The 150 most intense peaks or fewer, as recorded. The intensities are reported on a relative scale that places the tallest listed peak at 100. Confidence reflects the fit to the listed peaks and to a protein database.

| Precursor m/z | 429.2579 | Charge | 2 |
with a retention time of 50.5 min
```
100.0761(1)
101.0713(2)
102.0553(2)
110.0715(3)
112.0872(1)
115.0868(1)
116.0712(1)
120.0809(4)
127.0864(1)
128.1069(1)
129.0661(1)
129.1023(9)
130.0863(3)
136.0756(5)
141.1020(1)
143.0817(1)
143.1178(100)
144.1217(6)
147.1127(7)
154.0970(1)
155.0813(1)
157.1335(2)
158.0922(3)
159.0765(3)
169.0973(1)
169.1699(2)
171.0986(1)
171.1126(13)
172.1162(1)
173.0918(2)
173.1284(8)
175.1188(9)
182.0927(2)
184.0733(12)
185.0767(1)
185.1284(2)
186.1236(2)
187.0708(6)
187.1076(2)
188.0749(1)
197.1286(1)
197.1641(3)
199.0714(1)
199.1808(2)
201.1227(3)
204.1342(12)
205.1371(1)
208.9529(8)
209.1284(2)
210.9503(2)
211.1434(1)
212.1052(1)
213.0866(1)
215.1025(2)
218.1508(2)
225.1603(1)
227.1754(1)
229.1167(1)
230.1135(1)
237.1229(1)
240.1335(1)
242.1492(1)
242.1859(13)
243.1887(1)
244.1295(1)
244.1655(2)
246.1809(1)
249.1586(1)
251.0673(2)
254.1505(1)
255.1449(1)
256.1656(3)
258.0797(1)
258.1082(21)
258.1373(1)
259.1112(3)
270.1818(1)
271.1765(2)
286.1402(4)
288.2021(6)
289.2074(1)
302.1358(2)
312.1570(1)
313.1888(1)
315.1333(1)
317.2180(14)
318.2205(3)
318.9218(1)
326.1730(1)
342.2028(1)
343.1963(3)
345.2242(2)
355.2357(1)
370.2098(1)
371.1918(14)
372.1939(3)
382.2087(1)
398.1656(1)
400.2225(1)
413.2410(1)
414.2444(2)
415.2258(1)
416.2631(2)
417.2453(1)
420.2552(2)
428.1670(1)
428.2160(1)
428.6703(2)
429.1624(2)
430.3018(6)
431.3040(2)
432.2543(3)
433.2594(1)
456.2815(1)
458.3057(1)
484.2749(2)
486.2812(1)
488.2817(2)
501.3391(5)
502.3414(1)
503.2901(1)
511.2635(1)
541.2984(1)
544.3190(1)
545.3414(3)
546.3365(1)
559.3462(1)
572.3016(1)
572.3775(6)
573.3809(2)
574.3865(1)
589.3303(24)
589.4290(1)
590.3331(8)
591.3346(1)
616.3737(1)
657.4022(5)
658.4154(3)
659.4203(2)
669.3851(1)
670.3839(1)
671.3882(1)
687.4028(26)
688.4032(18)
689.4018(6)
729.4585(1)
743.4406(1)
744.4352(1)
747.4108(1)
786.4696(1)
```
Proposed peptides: {"AVDAALLGK": 0.98}
PTMs: none
Molecular formula: C38H68N10O12
Mass error: -0.7 ppm
Share of listed intensity explained: 58%
Protein: 60S ribosomal protein L6 (D9Q98_002847, A0A9D4TUH9)
Protein's organism: Chlorella vulgaris
Interpreted peaks: 147.1127 = y1; 204.1342 = y2; 317.2180 = y3; 501.3391 = y5; 572.3775 = y6; 687.4028 = y7; 786.4696 = y8; 171.1126 = b2; 286.1402 = b3; 541.2984 = b6; 129.1023 = y1-H2O; 130.0863 = y1-NH3; 186.1236 = y2-H2O; 187.1076 = y2-NH3; 143.1178 = a2; 420.2552 = precursor-H2O++; 115.0868 = int(AA-CO); 143.0817 = int(AA); 157.1335 = int(AL-CO); 159.0765 = int(DA-CO); 185.1284 = int(AL); 187.0708 = int(DA); 199.1808 = int(LL-CO); 215.1025 = int(VD); 227.1754 = int(LL); 256.1656 = int(AAL); 258.1082 = int(DAA); 355.2357 = int(ALLG); 371.1918 = int(DAAL); 144.1217 = a2 M+1; 172.1162 = b2 M+1; 188.0749 = int(DA) M+1; 205.1371 = y2 M+1; 259.1112 = int(DAA) M+1; 318.2205 = y3 M+1; 372.1939 = int(DAAL) M+1; 502.3414 = y5 M+1; 573.3809 = y6 M+1; 574.3865 = y6 M+2; 688.4032 = y7 M+1; 689.4018 = y7 M+2

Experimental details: Source species: Chlorella vulgaris. Pellets bead-homogenised in TRIS/NaCl/TCEP buffer with CHAPS rinse; acetone precipitation, TCEP reduction, iodoacetamide alkylation, trypsin digestion, C18 stage-tip desalting; nano-LC reversed-phase C18 245 min gradient on Q Exactive, DDA Top10 HCD, label-free. enzyme=trypsin. The instrument in this experiment was Q Exactive; ions were fragmented by HCD.